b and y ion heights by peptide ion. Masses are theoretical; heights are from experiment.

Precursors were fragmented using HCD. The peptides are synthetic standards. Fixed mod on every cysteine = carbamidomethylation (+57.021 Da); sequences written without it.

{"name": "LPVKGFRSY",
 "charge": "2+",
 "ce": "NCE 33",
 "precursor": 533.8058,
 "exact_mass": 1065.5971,
 "mz": [182.081,211.144,310.213,379.203,425.214,428.737,438.307,443.269,477.264,572.283,629.304,757.399,856.468,953.520],
 "i": [5.0,23.0,6.0,15.0,1.0,6.0,2.0,2.0,100.0,4.0,52.0,59.0,34.0,17.0],
 "annotation": ["y1","b2","b3","y6^2","y3","y7^2","b4","b8^2","y8^2","y4","y5","y6","y7","y8"]}

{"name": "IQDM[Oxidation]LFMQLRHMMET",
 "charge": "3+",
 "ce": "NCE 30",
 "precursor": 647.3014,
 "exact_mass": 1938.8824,
 "mz": [120.066,242.150,249.108,357.177,380.149,504.212,588.770,617.296,646.828,648.248,662.304,715.358,718.846,780.878,792.364,804.349,849.877,910.919,913.906,917.433,1045.492,1176.532,1292.649,1323.601,1436.685],
 "i": [36.0,72.0,11.0,15.0,8.0,10.0,13.0,7.0,11.0,12.0,26.0,26.0,26.0,16.0,18.0,18.0,100.0,5.0,36.0,17.0,20.0,31.0,5.0,22.0,5.0],
 "annotation": ["y1","b2","y2","b3","y3","b4","y9^2","b5","b10^2","y5","y10^2","b11^2","y11^2","b12^2","y12^2","y6","y13^2","b14^2","y14^2","y7","y8","y9","b10","y10","y11"]}

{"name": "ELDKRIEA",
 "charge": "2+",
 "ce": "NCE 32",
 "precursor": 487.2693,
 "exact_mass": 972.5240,
 "mz": [219.098,243.134,308.692,321.682,366.206,378.224,422.748,442.745,488.283,616.378,642.357,731.405,844.489],
 "i": [3.0,9.0,25.0,3.0,23.0,5.0,31.0,56.0,24.0,54.0,16.0,100.0,7.0],
 "annotation": ["y2","b2","y5^2","b5^2","y6^2","b6^2","y7^2","b7^2","y4","y5","b5","y6","y7"]}

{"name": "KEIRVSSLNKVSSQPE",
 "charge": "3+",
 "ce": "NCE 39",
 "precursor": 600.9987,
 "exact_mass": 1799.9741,
 "mz": [148.060,245.113,258.145,357.219,400.735,457.277,514.298,527.330,578.346,626.398,627.880,671.396,713.430,778.941,800.462,913.547,1027.589,1155.684],
 "i": [16.0,100.0,2.0,1.0,2.0,2.0,5.0,3.0,5.0,1.0,6.0,3.0,2.0,1.0,2.0,5.0,15.0,3.0],
 "annotation": ["y1","y2","b2","b6^2","b7^2","b8^2","b9^2","b4","b10^2","b5","b11^2","b12^2","b6","b14^2","b7","b8","b9","b10"]}

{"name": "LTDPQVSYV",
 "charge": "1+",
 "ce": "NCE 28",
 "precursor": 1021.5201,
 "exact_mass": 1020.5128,
 "mz": [330.166,427.219,467.250,555.277,654.346,692.361,741.378,807.388,904.441],
 "i": [9.0,5.0,4.0,44.0,100.0,60.0,39.0,7.0,26.0],
 "annotation": ["b3","b4","y4","b5","b6","y6","b7","y7","b8"]}

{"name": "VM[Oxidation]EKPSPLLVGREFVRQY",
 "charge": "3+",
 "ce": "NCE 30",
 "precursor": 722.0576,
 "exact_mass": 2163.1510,
 "mz": [247.111,376.154,504.249,712.378,738.920,782.436,830.962,895.010,959.531],
 "i": [8.0,6.0,1.0,1.0,3.0,3.0,100.0,11.0,23.0],
 "annotation": ["b2","b3","b4","y5","y12^2","y13^2","y14^2","y15^2","y16^2"]}

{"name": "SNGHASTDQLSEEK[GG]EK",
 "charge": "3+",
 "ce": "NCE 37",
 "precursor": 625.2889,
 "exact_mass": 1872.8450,
 "mz": [147.113,202.082,276.155,385.657,396.163,449.686,467.200,518.293,554.232,647.336,655.279,770.306,776.378,863.411,898.365,976.495,1011.449],
 "i": [7.0,7.0,9.0,14.0,22.0,4.0,32.0,31.0,15.0,33.0,9.0,53.0,27.0,100.0,57.0,21.0,3.0],
 "annotation": ["y1","b2","y2","b8^2","b4","b9^2","b5","y3","b6","y4","b7","b8","y5","y6","b9","y7","b10"]}

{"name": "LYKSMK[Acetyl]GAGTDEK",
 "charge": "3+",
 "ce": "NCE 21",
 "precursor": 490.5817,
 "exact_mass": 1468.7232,
 "mz": [147.113,276.155,277.155,310.648,339.159,391.182,397.217,405.250,424.211,425.728,461.247,492.230,533.248,549.251,597.295,597.795,620.289,623.322,677.310,678.827,793.428,847.416,850.449,921.486,1065.488],
 "i": [4.0,17.0,19.0,3.0,4.0,1.0,20.0,1.0,9.0,8.0,8.0,1.0,1.0,28.0,100.0,61.0,10.0,5.0,43.0,98.0,5.0,2.0,3.0,1.0,3.0],
 "annotation": ["y1","y2","b2","y6^2","y7^2","y3","b6^2","b3","y8^2","b7^2","b8^2","y4","y10^2","y5","y11^2","b11^2","y6","b5","y7","y12^2","b6","y8","b7","b8","y10"]}